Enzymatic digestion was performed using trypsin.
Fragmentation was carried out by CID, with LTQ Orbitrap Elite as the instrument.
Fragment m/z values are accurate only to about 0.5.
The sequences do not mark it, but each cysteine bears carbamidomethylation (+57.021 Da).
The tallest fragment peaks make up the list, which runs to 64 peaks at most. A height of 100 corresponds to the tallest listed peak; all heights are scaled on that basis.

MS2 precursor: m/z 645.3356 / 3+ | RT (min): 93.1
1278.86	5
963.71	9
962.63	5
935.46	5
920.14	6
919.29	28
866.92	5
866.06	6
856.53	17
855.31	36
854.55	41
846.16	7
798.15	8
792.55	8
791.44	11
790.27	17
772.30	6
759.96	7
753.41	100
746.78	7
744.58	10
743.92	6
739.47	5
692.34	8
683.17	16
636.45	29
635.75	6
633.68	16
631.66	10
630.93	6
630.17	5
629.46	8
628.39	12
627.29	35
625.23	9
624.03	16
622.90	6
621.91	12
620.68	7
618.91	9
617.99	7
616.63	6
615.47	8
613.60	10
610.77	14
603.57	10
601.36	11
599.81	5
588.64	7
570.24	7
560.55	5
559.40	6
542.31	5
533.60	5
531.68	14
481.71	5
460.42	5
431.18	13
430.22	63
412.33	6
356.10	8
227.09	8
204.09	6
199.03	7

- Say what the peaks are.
  - 204.09: y2
- 430.22: y4
- 692.34: y6
- 460.42: y8^2
- 533.60: y9^2
- 739.47: y13^2
- 790.27: y14^2
- 854.55: y15^2
- 227.09: b2
- 356.10: b3
- 570.24: b5
- 621.91: b11^2
- 866.06: b15^2
- 743.92: b13-18^2
- 199.03: a2
- 683.17: b6 or y12^2
- 919.29: y8 or y16^2
- 431.18: y4 iso1

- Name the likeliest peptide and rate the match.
  PEETILNAFKVFDPEGK
Certainty: almost certain
Other contenders: -

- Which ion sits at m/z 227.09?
  The peak at m/z 227.09 belongs to b2, i.e. the first 2 residues (PE), charge 1+.

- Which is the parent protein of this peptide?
  Myosin regulatory light chain 2, ventricular/cardiac muscle isoform (Myl2, P51667), residues 95 to 111.

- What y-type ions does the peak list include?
  y2, y4, y6, y8, y9, y13, y14 and y15.

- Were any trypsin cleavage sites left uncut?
  Yes; the enzyme missed 1, after K10.